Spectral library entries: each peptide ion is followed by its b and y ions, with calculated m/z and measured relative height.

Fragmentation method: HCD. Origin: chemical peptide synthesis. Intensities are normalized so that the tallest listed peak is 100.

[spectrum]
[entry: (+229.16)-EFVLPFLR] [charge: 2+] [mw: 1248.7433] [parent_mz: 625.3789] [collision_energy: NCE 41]
- 175.119 : 72 = y1
- 288.203 : 7 = y2
- 359.213 : 43 = b1
- 435.271 : 2 = y3
- 506.281 : 58 = b2
- 532.324 : 28 = y4
- 605.350 : 100 = b3
- 645.408 : 12 = y5
- 718.434 : 91 = b4
- 744.477 : 9 = y6
- 815.486 : 5 = b5
- 891.545 : 27 = y7
- 962.555 : 9 = b6

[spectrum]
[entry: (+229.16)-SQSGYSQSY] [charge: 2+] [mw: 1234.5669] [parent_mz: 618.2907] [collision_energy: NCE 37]
- 182.081 : 38 = y1
- 269.113 : 23 = y2
- 317.202 : 7 = b1
- 445.261 : 16 = b2
- 532.293 : 17 = b3
- 589.314 : 100 = b4
- 752.378 : 68 = b5
- 839.410 : 35 = b6
- 967.468 : 17 = b7
- 1054.500 : 3 = b8

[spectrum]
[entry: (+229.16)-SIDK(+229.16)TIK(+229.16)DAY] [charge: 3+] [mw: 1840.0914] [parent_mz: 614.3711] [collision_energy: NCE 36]
- 182.081 : 7 = y1
- 317.202 : 26 = b1
- 430.286 : 12 = b2
- 451.789 : 10 = b4²⁺
- 502.313 : 17 = b5²⁺
- 545.313 : 93 = b3
- 558.855 : 21 = b6²⁺
- 648.900 : 100 = y7²⁺
- 706.414 : 17 = y8²⁺
- 725.403 : 33 = y4
- 762.956 : 29 = y9²⁺
- 838.487 : 19 = y5
- 939.535 : 19 = y6
- 1116.703 : 5 = b6

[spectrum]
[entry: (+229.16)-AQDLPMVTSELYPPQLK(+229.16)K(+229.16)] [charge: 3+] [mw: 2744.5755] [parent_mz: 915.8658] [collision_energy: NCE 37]
- 301.207 : 7 = b1
- 376.276 : 12 = y1
- 429.266 : 5 = b2
- 487.842 : 3 = y4²⁺
- 536.368 : 23 = y5²⁺
- 544.293 : 50 = b3
- 584.895 : 100 = y6²⁺
- 657.377 : 64 = b4
- 666.426 : 12 = y7²⁺
- 733.534 : 9 = y2
- 754.430 : 3 = b5
- 846.618 : 7 = y3
- 885.470 : 44 = b6
- 974.676 : 4 = y4
- 984.539 : 19 = b7
- 1071.729 : 23 = y5
- 1085.586 : 5 = b8
- 1168.782 : 56 = y6
- 1301.661 : 9 = b10
- 1331.845 : 4 = y7
- 1414.745 : 5 = b11

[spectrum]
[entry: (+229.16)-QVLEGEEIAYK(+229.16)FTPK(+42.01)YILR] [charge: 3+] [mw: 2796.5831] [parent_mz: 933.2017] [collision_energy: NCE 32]
- 175.119 : 1 = y1
- 358.229 : 1 = b1
- 859.990 : 1 = b11²⁺
- 932.556 : 6 = y7
- 933.524 : 100 = b12²⁺
- 984.048 : 1 = b13²⁺

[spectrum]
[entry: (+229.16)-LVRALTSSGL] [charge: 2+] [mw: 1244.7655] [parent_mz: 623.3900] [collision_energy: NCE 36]
- 132.102 : 45 = y1
- 189.123 : 76 = y2
- 276.155 : 36 = y3
- 343.254 : 51 = b1
- 363.187 : 18 = y4
- 391.776 : 19 = b5²⁺
- 464.235 : 20 = y5
- 485.816 : 30 = b7²⁺
- 529.332 : 63 = b8²⁺
- 557.843 : 100 = b9²⁺
- 598.424 : 14 = b3
- 782.545 : 11 = b5
- 804.457 : 18 = y8
- 883.593 : 10 = b6
- 903.526 : 52 = y9
- 970.625 : 12 = b7
- 1114.678 : 11 = b9

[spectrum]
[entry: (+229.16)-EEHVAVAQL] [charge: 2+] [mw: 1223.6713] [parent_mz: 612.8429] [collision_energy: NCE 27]
- 260.160 : 26 = y2
- 331.198 : 21 = y3
- 359.213 : 2 = b1
- 362.695 : 23 = b4²⁺
- 398.214 : 94 = b5²⁺
- 430.266 : 5 = y4
- 447.748 : 96 = b6²⁺
- 483.266 : 87 = b7²⁺
- 488.255 : 4 = b2
- 501.303 : 5 = y5
- 547.296 : 100 = b8²⁺
- 600.372 : 2 = y6
- 625.314 : 20 = b3
- 724.383 : 21 = b4
- 795.420 : 28 = b5
- 894.488 : 34 = b6
- 965.525 : 28 = b7

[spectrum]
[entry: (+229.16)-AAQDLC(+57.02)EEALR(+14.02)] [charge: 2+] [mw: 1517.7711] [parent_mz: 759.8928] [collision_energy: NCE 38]
- 189.135 : 100 = y1
- 301.207 : 47 = b1
- 302.219 : 8 = y2
- 372.244 : 25 = b2
- 373.256 : 27 = y3
- 500.303 : 14 = b3
- 502.298 : 17 = y4
- 574.274 : 3 = y9²⁺
- 615.330 : 66 = b4
- 631.341 : 4 = y5
- 728.414 : 48 = b5
- 791.372 : 3 = y6
- 888.445 : 16 = b6
- 904.456 : 32 = y7
- 1017.487 : 15 = b7
- 1019.483 : 13 = y8
- 1146.530 : 17 = b8
- 1147.541 : 21 = y9
- 1217.567 : 14 = b9
- 1218.578 : 26 = y10
- 1330.651 : 5 = b10

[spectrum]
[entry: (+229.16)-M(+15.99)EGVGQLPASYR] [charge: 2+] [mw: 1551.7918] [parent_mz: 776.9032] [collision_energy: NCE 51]
- 175.119 : 100 = y1
- 338.182 : 23 = y2
- 377.206 : 4 = b1
- 425.214 : 13 = y3
- 496.251 : 6 = y4
- 506.248 : 7 = b2
- 524.283 : 2 = y10²⁺
- 563.270 : 8 = b3
- 593.304 : 36 = y5
- 662.338 : 5 = b4
- 706.388 : 8 = y6
- 719.360 : 3 = b5
- 834.447 : 2 = y7
- 847.418 : 2 = b6
- 891.468 : 5 = y8
- 960.502 : 2 = b7
- 990.537 : 2 = y9
- 1047.558 : 7 = y10
- 1176.601 : 2 = y11

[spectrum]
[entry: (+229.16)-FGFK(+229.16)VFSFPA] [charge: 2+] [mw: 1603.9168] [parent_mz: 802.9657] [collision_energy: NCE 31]
- 187.108 : 52 = y2
- 334.176 : 8 = y3
- 377.239 : 11 = b1
- 434.260 : 4 = b2
- 519.331 : 16 = b5²⁺
- 581.328 : 4 = b3
- 592.865 : 31 = b6²⁺
- 636.381 : 84 = b7²⁺
- 709.915 : 100 = b8²⁺
- 758.442 : 3 = b9²⁺
- 938.586 : 4 = b4
- 1024.603 : 3 = y7
- 1037.655 : 4 = b5
- 1171.671 : 1 = y8
- 1184.723 : 5 = b6
- 1228.693 : 3 = y9
- 1271.755 : 6 = b7
- 1418.824 : 6 = b8

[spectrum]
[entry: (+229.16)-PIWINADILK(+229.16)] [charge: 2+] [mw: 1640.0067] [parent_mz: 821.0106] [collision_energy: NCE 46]
- 327.223 : 13 = b1
- 376.276 : 88 = y1
- 440.307 : 100 = b2
- 489.360 : 28 = y2
- 602.444 : 20 = y3
- 626.386 : 51 = b3
- 717.471 : 7 = y4
- 739.470 : 13 = b4
- 788.508 : 5 = y5
- 853.513 : 12 = b5
- 902.551 : 7 = y6
- 924.550 : 4 = b6
- 1015.635 : 3 = y7
- 1039.577 : 17 = b7

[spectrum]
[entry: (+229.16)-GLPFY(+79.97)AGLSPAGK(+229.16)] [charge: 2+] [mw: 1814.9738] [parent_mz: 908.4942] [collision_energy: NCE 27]
- 287.192 : 10 = b1
- 376.276 : 8 = y1
- 400.276 : 100 = b2
- 433.297 : 11 = y2
- 601.387 : 42 = y4
- 644.397 : 4 = b4
- 688.419 : 24 = y5
- 708.860 : 10 = y11²⁺
- 765.402 : 3 = y12²⁺
- 801.503 : 4 = y6
- 858.525 : 12 = y7
- 887.427 : 7 = b5
- 929.562 : 9 = y8
- 958.464 : 7 = b6
- 1128.569 : 14 = b8
- 1172.591 : 6 = y9
- 1215.601 : 7 = b9
- 1383.691 : 4 = b11
- 1416.713 : 56 = y11

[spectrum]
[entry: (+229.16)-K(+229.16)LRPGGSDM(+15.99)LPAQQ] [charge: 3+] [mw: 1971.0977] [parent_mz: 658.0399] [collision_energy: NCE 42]
- 147.076 : 13 = y1
- 275.135 : 3 = y2
- 428.810 : 3 = b3²⁺
- 443.225 : 4 = y4
- 577.874 : 2 = b7²⁺
- 587.428 : 2 = b1
- 635.388 : 100 = b8²⁺
- 708.905 : 23 = b9²⁺
- 765.447 : 5 = b10²⁺
- 813.974 : 2 = b11²⁺
- 849.492 : 1 = b12²⁺
- 1269.768 : 2 = b8